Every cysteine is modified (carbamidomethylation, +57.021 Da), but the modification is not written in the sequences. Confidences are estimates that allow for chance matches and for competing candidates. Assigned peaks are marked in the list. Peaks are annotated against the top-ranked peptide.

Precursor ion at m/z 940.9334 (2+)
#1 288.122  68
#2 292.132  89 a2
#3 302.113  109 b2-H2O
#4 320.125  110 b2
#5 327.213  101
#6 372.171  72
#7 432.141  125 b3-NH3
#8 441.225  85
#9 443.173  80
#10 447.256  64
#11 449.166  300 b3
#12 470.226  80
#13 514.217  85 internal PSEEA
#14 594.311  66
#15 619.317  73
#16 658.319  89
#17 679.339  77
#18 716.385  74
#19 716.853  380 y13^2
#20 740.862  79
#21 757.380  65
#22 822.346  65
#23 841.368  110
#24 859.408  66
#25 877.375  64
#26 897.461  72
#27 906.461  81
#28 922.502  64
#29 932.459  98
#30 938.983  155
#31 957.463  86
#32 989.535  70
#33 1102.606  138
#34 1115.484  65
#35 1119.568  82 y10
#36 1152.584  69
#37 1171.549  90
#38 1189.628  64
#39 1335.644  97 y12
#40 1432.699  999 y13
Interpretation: [Acetyl]-NYEPSEEAFDINSVPK
Estimated confidence: 0.30
Alternative assignments: -

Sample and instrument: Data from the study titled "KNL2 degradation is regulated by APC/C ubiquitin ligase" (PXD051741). Sample organism: Arabidopsis thaliana. The sample: extract: IgG bead affinity purification, in-gel tryptic digest. Digest: trypsin. The instrument used was maXis.